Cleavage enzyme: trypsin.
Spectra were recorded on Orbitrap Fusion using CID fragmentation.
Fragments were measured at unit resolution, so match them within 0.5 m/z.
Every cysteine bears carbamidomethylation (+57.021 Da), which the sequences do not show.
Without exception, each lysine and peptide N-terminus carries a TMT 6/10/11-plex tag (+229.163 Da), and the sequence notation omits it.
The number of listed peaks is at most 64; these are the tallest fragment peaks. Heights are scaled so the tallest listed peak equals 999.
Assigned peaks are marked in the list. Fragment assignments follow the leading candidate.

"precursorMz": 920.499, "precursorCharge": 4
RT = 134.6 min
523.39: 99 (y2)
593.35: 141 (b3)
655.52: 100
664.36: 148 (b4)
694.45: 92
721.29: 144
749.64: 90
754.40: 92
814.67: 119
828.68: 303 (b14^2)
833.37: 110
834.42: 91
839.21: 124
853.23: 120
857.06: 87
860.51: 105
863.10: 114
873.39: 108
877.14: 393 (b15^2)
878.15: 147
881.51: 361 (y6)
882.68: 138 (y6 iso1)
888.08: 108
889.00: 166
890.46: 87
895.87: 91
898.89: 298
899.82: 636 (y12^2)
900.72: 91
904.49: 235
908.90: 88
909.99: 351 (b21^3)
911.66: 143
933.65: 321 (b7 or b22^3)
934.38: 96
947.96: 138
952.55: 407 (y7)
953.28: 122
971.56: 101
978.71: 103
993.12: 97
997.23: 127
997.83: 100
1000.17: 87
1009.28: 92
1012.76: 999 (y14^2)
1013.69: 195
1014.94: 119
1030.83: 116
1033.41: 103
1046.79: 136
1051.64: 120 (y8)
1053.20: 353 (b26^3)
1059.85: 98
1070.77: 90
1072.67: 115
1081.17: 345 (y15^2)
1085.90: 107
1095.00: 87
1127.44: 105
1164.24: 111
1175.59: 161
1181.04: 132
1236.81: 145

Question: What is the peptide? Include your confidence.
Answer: SFEAPATINSASLHPEKEFLVAGGEDFK
Probability: 0.99
Competing matches: none

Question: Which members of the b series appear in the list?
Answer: b3, b4, b14, b15, b21 and b26.